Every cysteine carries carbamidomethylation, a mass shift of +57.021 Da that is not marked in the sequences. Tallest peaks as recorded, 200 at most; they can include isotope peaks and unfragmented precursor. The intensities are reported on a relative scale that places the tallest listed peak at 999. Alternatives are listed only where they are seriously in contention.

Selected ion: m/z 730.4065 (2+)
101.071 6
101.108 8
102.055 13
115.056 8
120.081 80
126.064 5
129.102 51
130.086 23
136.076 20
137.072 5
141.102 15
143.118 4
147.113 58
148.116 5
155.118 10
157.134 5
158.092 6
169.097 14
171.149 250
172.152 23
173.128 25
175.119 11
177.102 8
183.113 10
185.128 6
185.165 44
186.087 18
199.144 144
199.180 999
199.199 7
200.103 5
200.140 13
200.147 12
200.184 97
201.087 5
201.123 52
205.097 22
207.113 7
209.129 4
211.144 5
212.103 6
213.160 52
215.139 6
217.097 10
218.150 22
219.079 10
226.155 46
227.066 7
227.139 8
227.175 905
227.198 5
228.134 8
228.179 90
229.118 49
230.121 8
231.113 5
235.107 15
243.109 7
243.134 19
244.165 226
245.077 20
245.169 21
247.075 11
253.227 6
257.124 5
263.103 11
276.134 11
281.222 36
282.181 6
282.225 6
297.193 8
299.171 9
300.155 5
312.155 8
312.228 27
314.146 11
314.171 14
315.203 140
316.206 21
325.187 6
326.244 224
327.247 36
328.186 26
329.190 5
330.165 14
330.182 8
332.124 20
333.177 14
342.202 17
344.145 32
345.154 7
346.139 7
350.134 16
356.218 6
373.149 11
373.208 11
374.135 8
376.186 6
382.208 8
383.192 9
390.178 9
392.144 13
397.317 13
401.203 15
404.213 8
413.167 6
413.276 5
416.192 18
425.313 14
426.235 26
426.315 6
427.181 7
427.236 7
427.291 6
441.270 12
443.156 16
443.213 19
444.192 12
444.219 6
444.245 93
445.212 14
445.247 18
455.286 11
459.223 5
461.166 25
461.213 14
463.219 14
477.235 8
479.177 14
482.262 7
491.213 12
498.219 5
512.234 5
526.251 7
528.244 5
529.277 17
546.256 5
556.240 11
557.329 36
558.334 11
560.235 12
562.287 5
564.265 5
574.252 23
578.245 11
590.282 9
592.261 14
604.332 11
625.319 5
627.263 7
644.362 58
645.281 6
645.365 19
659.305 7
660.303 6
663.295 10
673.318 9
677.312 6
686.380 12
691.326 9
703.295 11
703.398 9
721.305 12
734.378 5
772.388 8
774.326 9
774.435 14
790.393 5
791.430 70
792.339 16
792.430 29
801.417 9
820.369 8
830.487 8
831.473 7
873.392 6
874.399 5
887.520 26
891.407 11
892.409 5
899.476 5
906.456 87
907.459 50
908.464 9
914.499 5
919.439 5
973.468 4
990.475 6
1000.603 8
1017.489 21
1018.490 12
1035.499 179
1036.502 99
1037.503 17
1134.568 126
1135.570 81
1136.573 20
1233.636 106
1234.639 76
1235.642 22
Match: LIVVEDFSIEAPK
Probability: 99%
Calculated mass: 1458.7970 Da
Precursor error: +1.0 ppm
Cleavages seen: 11 of 12
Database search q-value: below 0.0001
Source protein: Large ribosomal subunit protein uL4 (rplD, B6EPS6)
Marked peaks:
147.113	y1
244.165	y2
315.203	y3
444.245	y4
557.329	y5
644.362	y6
791.430	y7
906.456	y8
1035.499	y9
1134.568	y10
1233.636	y11
227.175	b2
326.244	b3
425.313	b4
129.102	y1-H2O
130.086	y1-NH3
226.155	y2-H2O
227.139	y2-NH3
297.193	y3-H2O
426.235	y4-H2O
314.171	y6-NH3(2+)
1017.489	y9-H2O
199.180	a2
397.317	a4
141.102	internal-AP-CO
169.097	internal-AP
171.149	internal-VV-CO
173.128	internal-SI-CO
183.113	internal-SI-H2O
185.165	internal-IV-CO
199.144	internal-VV
201.087	internal-EA
201.123	internal-SI
207.113	internal-FS-CO
213.160	internal-IV
215.139	internal-IE-CO
217.097	internal-FS-H2O
227.066	internal-ED-H2O
229.118	internal-VE
235.107	internal-FS
243.134	internal-IE
245.077	internal-ED
263.103	internal-DF
312.155	internal-SIE-H2O
312.228	internal-IVV
328.186	internal-VVE
330.165	internal-SIE
332.124	internal-DFS-H2O
344.145	internal-VED
350.134	internal-DFS
374.135	internal-EDF-H2O
392.144	internal-EDF
401.203	internal-SIEA
441.270	internal-IVVE
443.213	internal-VVED
463.219	internal-DFSI
477.235	internal-FSIE
479.177	internal-EDFS
491.213	internal-VEDF
101.108	imm(K)
102.055	imm(E)
120.081	imm(F)
148.116	y1 iso1
172.152	internal-VV-CO iso1
228.179	b2 iso1
230.121	internal-VE iso1
245.169	y2 iso1
316.206	y3 iso1
327.247	b3 iso1
329.190	internal-VVE iso1
426.315	b4 iso1
427.236	y4-H2O iso1
444.219	internal-VVED iso1
445.247	y4 iso1
558.334	y5 iso1
645.365	y6 iso1
792.430	y7 iso1
907.459	y8 iso1
908.464	y8 iso2
1018.490	y9-H2O iso1
1036.502	y9 iso1
1037.503	y9 iso2
1135.570	y10 iso1
1136.573	y10 iso2
1234.639	y11 iso1
1235.642	y11 iso2

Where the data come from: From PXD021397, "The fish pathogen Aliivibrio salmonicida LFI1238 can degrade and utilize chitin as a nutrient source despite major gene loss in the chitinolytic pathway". The sample is from Aliivibrio salmonicida LFI1238. Sample details: strain: LFI1238; medium: minimal medium with 1% beta-chitin as sole carbon source; time: mid-exponential phase. Protease: trypsin. The mass spectrometer used was Q Exactive, with HCD as the fragmentation method.